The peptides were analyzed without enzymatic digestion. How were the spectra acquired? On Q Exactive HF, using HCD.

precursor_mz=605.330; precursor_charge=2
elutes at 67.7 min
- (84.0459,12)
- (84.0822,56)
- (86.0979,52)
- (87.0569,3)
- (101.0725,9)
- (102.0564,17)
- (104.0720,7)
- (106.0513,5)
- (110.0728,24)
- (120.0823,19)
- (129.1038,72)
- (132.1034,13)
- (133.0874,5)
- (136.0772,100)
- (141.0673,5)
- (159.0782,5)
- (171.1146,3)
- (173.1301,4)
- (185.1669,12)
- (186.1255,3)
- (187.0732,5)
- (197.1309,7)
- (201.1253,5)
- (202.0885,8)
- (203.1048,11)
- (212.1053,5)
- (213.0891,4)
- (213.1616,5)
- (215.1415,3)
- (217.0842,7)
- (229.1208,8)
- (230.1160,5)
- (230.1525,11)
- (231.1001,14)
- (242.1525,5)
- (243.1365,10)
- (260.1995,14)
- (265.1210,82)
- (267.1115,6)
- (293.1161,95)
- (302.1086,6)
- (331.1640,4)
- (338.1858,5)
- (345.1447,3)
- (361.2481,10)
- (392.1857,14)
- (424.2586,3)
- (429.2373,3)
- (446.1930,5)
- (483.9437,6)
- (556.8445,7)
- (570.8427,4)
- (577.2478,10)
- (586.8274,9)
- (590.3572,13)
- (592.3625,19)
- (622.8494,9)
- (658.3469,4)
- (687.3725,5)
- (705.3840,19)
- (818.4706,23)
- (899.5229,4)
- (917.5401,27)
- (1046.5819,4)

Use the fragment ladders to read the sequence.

The precursor ion (m/z 605.330, charge 2+) has a neutral mass of 1208.645 Da.

y ions: C-terminus first, starting mass water plus a proton (19.018):
y1 132.1034: +113.0856 = L/I
y2 260.1995: +128.0961 = K
y3 361.2481: +101.0486 = T
y5 590.3572: +229.1091 = perhaps Q + T (order unknown)
y6 705.3840: +115.0268 = D
y7 818.4706: +113.0866 = L/I
y8 917.5401: +99.0695 = V
y9 1046.5819: +129.0418 = E
Remaining mass between the last y ion and MH+: 163.07 = Y

From the N-terminus, the b series, with one proton (1.007) as its origin:
b2 293.1161: +292.1088 = perhaps E + Y (order unknown)
b3 392.1857: +99.0696 = V

Sequence with mass gaps: YEVLD(229.1091 Da)TKL. L stands for leucine or isoleucine, which have the same mass.

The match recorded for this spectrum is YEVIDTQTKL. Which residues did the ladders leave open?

TQ weighs 229.106, for the gap of 229.1091.
Its calculated mass is 1208.629 Da, and the precursor gives 1208.645.

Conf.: near certain, 99%
Annotation: [(136.0772, "immonium Y"), (293.1161, "b2"), (265.1210, "a2"), (84.0822, "immonium K-17"), (86.0979, "immonium L/I"), (917.5401, "y8"), (818.4706, "y7"), (705.3840, "y6"), (102.0564, "immonium E"), (392.1857, "b3"), (260.1995, "y2"), (590.3572, "y5"), (132.1034, "y1"), (84.0459, "immonium E-18"), (185.1669, "int VI-28"), (230.1525, "int TK"), (361.2481, "y3"), (101.0725, "immonium Q"), (229.1208, "int EV"), (217.0842, "int DT"), (687.3725, "y6-18"), (213.1616, "int VI"), (230.1160, "int TQ"), (201.1253, "int EV-28"), (446.1930, "int DTQT"), (212.1053, "int TQ-18"), (1046.5819, "y9"), (899.5229, "y8-18"), (331.1640, "int TQT"), (429.2373, "int VIDT"), (345.1447, "int DTQ")]